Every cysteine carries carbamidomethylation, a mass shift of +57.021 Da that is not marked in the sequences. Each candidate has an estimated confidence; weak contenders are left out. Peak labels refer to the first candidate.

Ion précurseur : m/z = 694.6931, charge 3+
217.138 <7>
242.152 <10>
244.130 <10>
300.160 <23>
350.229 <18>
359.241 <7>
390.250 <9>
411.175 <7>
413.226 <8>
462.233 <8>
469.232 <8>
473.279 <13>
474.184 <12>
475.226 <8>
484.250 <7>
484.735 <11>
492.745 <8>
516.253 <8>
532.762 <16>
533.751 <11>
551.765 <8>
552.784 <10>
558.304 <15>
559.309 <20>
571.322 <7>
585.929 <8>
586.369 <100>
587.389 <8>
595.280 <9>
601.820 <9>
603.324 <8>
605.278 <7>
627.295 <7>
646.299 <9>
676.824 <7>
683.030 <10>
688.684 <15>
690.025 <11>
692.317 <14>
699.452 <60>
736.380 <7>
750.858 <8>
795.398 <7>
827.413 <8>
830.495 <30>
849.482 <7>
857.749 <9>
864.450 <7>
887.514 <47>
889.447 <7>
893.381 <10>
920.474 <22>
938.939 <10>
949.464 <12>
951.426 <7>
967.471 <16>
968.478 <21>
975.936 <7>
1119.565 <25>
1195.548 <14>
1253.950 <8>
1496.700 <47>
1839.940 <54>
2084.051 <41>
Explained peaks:
300.160 b3
350.229 y6(2+)
359.241 y3
411.175 internal WHS
473.279 y4
475.226 b9-18(2+)
532.762 b10(2+)
558.304 y10(2+)
586.369 y5
601.820 y11(2+)
688.684 p-18(3+)
692.317 b13(2+)
699.452 y6
736.380 b6
830.495 y7
887.514 y8
920.474 y17(2+)
949.464 b9-18
967.471 b9
1195.548 b11
1496.700 b14
1839.940 y17
Leading candidate: LEGIWHSGSPMGMIINAIR
Match probability: 0.99
Chemical formula: C92H148N26O25S2
Mass error: +1.2 ppm
Share of listed intensity explained: 56%
Cleavages seen: 12 of 18
Measured neutral mass: 2081.057 Da

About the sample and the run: Source organism: Flavobacterium johnsoniae. Experimental condition: medium: CYE medium. Digestion enzyme: trypsin. Mass spectrometer: timsTOF Pro.